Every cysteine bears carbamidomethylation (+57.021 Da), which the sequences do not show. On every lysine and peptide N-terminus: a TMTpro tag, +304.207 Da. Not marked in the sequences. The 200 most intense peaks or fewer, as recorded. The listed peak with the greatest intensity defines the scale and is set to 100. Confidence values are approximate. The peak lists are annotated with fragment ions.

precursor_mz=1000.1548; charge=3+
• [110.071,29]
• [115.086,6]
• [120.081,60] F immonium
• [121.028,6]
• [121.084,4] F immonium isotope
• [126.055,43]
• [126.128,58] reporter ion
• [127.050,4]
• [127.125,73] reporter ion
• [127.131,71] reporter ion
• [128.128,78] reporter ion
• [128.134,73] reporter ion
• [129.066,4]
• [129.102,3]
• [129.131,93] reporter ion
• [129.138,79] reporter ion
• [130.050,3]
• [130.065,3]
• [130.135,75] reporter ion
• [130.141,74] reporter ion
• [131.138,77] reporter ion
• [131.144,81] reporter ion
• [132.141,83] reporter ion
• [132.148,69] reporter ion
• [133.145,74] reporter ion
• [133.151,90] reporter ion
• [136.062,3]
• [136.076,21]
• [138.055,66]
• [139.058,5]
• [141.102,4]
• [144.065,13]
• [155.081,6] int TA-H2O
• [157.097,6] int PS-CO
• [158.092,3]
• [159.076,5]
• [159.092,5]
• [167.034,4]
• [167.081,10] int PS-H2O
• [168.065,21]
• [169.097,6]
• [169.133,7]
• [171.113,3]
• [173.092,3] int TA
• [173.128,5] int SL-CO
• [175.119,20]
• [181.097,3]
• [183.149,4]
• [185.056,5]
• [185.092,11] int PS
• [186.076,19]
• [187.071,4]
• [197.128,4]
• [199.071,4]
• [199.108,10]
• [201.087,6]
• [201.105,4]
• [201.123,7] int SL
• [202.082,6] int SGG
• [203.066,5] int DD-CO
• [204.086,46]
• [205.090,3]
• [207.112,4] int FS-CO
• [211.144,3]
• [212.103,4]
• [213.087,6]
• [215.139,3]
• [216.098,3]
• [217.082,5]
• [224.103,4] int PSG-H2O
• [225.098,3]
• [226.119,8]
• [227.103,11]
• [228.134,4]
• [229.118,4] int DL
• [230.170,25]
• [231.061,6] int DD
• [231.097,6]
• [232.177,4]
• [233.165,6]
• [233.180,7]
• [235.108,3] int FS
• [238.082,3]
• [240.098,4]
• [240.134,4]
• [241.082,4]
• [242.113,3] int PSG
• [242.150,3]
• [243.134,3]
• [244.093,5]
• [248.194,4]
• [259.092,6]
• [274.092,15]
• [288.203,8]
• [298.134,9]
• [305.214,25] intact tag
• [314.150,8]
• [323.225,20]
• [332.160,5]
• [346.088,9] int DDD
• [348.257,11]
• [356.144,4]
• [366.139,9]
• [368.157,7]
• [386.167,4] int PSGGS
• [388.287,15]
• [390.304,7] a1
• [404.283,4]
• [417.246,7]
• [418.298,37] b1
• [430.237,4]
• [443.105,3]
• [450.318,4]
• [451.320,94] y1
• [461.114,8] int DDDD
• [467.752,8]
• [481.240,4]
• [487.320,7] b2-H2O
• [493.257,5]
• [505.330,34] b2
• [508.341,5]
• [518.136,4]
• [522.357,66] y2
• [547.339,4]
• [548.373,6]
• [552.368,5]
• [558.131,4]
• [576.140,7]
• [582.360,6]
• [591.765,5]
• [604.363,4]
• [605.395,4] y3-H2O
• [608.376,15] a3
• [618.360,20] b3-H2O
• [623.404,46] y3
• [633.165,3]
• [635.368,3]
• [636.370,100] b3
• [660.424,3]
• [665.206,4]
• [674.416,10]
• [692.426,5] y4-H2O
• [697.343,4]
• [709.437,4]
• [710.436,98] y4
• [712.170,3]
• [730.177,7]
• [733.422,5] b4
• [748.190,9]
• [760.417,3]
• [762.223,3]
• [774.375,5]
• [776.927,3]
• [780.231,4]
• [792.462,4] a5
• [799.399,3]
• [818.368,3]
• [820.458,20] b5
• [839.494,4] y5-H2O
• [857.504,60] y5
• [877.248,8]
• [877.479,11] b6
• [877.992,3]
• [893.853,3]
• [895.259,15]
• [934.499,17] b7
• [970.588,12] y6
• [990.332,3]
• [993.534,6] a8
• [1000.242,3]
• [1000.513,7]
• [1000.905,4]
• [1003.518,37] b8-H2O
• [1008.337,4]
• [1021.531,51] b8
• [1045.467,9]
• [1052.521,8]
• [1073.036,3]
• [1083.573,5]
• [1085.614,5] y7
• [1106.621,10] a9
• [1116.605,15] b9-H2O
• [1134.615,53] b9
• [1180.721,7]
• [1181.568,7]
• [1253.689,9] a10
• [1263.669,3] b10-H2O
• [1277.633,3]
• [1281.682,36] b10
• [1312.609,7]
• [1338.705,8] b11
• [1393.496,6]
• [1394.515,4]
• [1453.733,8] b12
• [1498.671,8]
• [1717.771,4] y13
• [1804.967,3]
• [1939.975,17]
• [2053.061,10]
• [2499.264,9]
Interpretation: LSMPSGGSLFGDDDDDDLFSTAK (99%)
Mods: only the fixed ones; Formula: C117[13C]14H202N26[15N]4O47S; Calculated mass: 2997.4410 Da; Bonds covered: 19 of 22; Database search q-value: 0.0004; Precursor neutral mass: 2997.443 Da; Order not fixed by the main ion series: none

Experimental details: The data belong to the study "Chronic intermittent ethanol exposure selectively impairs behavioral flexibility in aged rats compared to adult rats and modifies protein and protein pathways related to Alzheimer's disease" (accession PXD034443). The origin of the sample is Rattus norvegicus. Young adult (8 weeks) and aged (70 weeks) rats received ethanol or water by gavage every other day ten times, then were tested for spatial memory and behavioral flexibility. Hippocampal proteomes and phosphoproteomes were compared between ethanol- and water-treated rats within each age group using TMTpro multiplexing, with one plex per age group fractionated into many runs. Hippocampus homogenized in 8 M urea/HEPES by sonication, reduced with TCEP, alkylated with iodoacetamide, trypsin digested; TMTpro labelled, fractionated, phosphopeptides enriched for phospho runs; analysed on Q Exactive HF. Recorded for this sample: material: hippocampus; time: aged (70 weeks old at start); extract: phosphopeptide enrichment; tmt mix: ethanol gavage and water gavage rats; fraction: 4. Protease: trypsin. Mass spectrometer: Q Exactive HF.